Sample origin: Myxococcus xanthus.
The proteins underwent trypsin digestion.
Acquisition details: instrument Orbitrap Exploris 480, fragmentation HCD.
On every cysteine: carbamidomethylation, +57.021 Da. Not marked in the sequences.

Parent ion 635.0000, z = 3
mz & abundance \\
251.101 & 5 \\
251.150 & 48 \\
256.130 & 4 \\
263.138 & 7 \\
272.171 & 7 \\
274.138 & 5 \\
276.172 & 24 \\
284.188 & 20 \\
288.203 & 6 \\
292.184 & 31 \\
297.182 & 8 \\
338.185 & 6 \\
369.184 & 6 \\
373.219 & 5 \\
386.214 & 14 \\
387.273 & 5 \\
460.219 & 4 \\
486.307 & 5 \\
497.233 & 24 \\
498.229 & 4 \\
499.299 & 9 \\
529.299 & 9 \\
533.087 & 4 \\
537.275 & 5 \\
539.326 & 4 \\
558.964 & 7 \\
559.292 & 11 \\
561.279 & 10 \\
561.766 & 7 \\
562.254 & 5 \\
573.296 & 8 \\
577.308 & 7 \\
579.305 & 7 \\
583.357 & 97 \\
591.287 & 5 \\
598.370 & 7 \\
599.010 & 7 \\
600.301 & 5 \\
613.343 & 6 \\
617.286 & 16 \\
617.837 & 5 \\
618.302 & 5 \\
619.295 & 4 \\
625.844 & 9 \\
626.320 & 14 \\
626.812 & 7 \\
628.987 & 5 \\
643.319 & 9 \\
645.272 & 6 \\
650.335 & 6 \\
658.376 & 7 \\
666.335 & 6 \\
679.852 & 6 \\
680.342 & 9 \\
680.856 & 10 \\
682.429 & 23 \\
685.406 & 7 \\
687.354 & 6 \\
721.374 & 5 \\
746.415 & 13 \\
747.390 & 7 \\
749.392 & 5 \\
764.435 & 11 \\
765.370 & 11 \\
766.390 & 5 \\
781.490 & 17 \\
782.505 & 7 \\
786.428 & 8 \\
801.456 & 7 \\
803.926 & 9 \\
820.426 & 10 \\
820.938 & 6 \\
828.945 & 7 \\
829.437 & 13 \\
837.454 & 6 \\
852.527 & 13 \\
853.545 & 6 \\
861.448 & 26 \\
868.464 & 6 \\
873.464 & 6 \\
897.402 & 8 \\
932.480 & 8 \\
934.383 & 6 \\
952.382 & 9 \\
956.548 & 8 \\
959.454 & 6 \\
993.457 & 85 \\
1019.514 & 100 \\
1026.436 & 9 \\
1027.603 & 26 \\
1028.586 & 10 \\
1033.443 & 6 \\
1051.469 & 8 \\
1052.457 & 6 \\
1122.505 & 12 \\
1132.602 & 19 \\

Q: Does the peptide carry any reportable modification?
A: None.

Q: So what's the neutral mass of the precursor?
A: Computed: 1901.978 Da. Method: (m/z − 1.00728) × 3.

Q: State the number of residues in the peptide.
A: The peptide is 18 residues long.

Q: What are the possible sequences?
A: VYSGTEGEEVAVVPLTPR
How sure: confident
Alternatives: nothing close

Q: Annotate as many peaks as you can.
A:
- 263.138: b2
- 272.171: y2
- 292.184: y5(2+)
- 373.219: y3
- 486.307: y4
- 583.357: y5
- 628.987: precursor-H2O(3+)
- 682.429: y6
- 781.490: y7
- 820.938: y16(2+)
- 852.527: y8
- 934.383: b9-H2O
- 952.382: b9
- 1033.443: b10-H2O
- 1051.469: b10
- 1122.505: b11
Likely also present: HISGEPFDVLR, charge 2, m/z 635.34; its peaks: b2 251.150, y2 288.203, b3 338.185, y3 387.273, y8 932.480, y9 1019.514, y10 1132.602